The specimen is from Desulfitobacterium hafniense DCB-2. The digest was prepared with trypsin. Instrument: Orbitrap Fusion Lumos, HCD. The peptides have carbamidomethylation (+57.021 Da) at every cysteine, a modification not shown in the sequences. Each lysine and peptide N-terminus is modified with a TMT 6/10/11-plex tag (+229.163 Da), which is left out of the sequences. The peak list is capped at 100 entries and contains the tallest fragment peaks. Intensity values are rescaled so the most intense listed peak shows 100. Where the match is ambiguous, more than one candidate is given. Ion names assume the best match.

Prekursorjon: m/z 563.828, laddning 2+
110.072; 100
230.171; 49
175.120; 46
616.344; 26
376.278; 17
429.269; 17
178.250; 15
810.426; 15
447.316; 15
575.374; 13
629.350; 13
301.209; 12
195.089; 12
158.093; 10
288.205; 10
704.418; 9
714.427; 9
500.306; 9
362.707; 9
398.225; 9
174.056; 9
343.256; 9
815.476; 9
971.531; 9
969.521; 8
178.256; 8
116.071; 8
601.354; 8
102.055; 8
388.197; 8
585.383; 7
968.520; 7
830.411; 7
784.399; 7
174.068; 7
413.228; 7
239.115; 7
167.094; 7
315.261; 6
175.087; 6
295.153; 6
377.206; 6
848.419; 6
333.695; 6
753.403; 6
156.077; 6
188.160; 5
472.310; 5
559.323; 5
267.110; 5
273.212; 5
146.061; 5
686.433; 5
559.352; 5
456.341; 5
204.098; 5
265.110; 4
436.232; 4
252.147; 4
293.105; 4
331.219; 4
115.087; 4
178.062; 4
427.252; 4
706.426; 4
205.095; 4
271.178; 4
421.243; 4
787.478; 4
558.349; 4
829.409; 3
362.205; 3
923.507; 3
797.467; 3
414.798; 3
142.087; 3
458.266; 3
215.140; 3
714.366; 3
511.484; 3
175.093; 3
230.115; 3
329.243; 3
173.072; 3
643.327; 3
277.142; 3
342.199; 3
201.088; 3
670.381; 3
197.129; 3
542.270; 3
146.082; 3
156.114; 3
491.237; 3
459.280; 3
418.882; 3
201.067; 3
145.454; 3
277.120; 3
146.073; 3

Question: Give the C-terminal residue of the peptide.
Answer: Arginine, R.

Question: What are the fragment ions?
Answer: y1 +R (175.12) | y3 +TH (413.23) | y4 +E (542.27) | y6 +IE (784.40) | b1 +I (343.26) | b2 +I (456.34) | b3 +E (585.38) | b4 +E (714.43) | b5 +T (815.48) | y1-NH3 (158.09) | y2-NH3 (295.15) | b5-H2O (797.47) | a1 (315.26) | a4 (686.43) | a5 (787.48) | imm. E (102.06) | imm. H (110.07) | whole tag (230.17)

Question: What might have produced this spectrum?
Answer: IIEETHR
How sure: 95%
Also possible: none in contention

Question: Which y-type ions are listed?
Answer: y1, y3, y4 and y6.

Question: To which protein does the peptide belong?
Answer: Formylmethanofuran dehydrogenase subunit E region (Dhaf_2992, B8FYU2), residues 74 to 80.

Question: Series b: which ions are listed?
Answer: b1, b2, b3, b4 and b5.